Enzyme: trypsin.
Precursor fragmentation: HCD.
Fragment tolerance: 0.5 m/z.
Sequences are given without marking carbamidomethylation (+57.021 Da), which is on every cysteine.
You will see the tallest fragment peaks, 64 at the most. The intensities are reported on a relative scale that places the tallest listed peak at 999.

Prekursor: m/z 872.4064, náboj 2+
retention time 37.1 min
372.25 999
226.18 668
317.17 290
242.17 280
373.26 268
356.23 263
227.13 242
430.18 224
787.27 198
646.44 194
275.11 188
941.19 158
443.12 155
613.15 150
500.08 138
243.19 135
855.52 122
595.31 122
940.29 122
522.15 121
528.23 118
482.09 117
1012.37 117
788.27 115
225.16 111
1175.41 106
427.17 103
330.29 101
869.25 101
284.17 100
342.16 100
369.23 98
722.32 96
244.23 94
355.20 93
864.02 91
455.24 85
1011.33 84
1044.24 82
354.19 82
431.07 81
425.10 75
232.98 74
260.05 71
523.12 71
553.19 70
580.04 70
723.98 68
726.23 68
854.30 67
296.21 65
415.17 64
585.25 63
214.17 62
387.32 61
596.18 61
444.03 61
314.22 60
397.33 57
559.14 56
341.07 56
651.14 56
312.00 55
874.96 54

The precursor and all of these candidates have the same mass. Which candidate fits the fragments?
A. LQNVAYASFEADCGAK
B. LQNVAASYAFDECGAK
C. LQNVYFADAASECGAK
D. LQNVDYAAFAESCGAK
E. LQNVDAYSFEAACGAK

LQNVDYAAFAESCGAK, choice D. Totals of matched b and y ions: 5 for A, 4 for B, 7 for C, 11 for D and 6 for E.

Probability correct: 0.99
Identified fragments: 242.17 [b2], 356.23 [b3], 787.27 [b7-NH3], 275.11 [y3], 940.29 [y9], 522.15 [y5], 788.27 [b7-NH3 isotope], 225.16 [b2-NH3], 427.17 [a4], 869.25 [y8], 722.32 [y7], 455.24 [b4], 1011.33 [y10], 553.19 [b5-NH3], 214.17 [a2], 651.14 [y6]